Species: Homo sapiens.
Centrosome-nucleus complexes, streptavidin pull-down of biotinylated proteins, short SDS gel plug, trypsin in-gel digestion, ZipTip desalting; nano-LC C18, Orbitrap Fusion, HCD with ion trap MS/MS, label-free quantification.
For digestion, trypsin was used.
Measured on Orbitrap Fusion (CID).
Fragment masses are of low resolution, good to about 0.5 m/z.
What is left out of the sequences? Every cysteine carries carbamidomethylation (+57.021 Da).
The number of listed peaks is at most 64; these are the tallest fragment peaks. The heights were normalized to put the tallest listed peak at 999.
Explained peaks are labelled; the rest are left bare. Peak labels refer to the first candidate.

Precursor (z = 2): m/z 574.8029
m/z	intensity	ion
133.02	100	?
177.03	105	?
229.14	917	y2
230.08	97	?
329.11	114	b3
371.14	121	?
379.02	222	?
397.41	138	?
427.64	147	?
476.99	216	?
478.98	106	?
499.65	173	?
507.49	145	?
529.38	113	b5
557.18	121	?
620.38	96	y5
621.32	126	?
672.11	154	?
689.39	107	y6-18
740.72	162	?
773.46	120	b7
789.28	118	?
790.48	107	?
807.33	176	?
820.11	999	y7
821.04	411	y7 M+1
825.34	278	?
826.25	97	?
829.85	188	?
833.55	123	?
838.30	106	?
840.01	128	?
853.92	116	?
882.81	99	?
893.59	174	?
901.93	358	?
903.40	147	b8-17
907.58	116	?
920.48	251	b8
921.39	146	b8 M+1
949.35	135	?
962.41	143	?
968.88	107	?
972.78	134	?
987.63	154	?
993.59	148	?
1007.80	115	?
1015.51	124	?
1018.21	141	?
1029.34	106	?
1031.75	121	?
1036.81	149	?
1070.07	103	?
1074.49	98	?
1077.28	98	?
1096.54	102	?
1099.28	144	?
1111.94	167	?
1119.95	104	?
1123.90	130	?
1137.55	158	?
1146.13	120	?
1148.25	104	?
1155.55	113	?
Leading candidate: AEQISPFFPL - very likely
Mass error: -0.1 ppm
Intensity explained: 32%
Bond coverage: 4 of 9
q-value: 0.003
Protein: Testis-expressed protein 10 (TEX10, Q9NXF1)
Precursor neutral mass: 1147.591 Da
Termini: one end was not made by the enzyme
Stretches of unproven order: A1-Q3, I4-S5, P6-F7, P9-L10